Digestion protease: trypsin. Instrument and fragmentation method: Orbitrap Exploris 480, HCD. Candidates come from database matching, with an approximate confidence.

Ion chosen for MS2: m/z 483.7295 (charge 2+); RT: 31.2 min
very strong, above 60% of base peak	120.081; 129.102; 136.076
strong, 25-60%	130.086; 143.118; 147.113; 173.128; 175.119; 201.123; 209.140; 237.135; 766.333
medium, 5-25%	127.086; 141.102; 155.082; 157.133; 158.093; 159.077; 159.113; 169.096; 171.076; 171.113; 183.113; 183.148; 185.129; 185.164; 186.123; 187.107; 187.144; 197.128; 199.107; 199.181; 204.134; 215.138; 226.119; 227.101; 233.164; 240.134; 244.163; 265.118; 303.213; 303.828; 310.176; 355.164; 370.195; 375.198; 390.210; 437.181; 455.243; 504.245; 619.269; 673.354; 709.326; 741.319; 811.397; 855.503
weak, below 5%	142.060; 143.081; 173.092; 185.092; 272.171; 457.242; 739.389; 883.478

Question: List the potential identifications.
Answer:
  SLFDEAER: 98%

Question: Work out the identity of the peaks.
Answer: 120.081 = immonium F, 158.093 = y1-NH3, 173.128 = a2, 175.119 = y1, 183.113 = b2-H2O, 201.123 = b2, 375.198 = y3, 504.245 = y4, 619.269 = y5, 766.333 = y6

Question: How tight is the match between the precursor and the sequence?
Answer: Since the calculated m/z is 483.7300, the error works out to -1.0 ppm.

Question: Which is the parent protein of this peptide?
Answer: NADPH-dependent aldehyde reductase 2, chloroplastic (ChlADR2, Q9SQR2), residues 93 to 100 (not unique: other genes encoding it, 3).

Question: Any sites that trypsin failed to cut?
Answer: None were missed.